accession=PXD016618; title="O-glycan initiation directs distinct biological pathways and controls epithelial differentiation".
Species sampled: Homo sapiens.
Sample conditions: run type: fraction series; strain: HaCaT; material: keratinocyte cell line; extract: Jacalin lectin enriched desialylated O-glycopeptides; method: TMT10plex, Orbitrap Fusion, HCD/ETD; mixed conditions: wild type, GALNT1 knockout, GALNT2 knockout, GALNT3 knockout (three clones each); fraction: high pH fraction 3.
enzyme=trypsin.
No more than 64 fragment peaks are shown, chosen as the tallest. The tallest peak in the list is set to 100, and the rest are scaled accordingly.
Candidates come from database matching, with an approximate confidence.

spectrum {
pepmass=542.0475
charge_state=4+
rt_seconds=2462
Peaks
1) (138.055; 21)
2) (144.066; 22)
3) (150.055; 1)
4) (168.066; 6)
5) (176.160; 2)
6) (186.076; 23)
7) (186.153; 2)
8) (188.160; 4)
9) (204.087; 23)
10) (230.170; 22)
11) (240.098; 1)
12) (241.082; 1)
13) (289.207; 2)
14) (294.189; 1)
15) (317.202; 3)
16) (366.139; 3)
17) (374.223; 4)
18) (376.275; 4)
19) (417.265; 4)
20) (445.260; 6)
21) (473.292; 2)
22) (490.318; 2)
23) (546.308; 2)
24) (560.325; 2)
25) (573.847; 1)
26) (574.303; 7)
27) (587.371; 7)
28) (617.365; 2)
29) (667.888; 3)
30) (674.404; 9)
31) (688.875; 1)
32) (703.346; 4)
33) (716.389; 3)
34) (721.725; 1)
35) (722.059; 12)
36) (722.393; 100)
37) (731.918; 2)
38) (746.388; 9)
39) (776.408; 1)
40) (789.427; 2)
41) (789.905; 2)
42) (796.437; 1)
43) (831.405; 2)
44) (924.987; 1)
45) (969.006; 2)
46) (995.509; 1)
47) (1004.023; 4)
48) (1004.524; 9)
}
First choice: [TMT6plex]-SGAEEQTSK[TMT6plex]DSPNK[TMT6plex] (confident, 99%)
Mods: a TMT 6/10/11-plex tag on the N-terminus, a TMT 6/10/11-plex tag on K9 and a TMT 6/10/11-plex tag on K14; Chemical formula: C82[13C]12H156N21[15N]3O33; Calculated monoisotopic mass: 2164.1580 Da; Precursor error: +1.3 ppm; Bonds covered: 13 of 13; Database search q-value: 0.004; From protein: Trans-Golgi network integral membrane protein 2 (TGOLN2, O43493); Residues: 238-251; Order not shown by the fragments: none
Matched peaks:
intact tag 230.170
a(1) 289.207
y(3)++ 294.189
b(1) 317.202
b(2) 374.223
y(1) 376.275
a(3) 417.265
b(3) 445.260
y(2)-NH3 473.292
y(2) 490.318
a(4) 546.308
internal SK[TMT6plex]D 560.325
y(6)++ 573.847
b(4) 574.303
y(3) 587.371
y(7)++ 617.365
y(8)++ 667.888
y(4) 674.404
b(9)++ 688.875
b(5) 703.346
precursor+++ 722.393
y(9)++ 731.918
b(10)++ 746.388
y(5) 789.427
b(11)++ 789.905
y(10)++ 796.437
b(6) 831.405
y(13)++ 924.987